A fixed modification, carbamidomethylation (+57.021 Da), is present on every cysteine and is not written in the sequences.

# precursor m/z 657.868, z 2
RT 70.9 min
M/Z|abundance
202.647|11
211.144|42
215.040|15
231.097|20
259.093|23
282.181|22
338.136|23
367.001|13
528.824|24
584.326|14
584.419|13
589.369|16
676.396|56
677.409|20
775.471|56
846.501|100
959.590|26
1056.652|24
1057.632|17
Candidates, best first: {"EEPLAVSK(lac)LTR": "strong"}
Modifications: lactylation on K8
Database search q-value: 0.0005
Protein: Proliferation marker protein Ki-67 (MKI67, P46013)
Protein positions: 2493-2503
Explained peaks:
589.369  y4
676.396  y5
775.471  y6
846.501  y7
959.590  y8
1056.652  y9
528.824  y9++
259.093  b2
338.136  b3-H2O
231.097  a2
211.144  int. PL
282.181  int. PLA

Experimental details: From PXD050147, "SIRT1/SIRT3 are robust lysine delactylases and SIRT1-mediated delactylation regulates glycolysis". The sample is from Homo sapiens. Experimental condition: strain: HepG2; material: cells; health: hepatoblastoma; genotype: wild type; extract: lysine lactylation peptide enrichment (pan anti-Kla). Digestion was done with trypsin. Spectra from Q Exactive HF, fragmentation method HCD.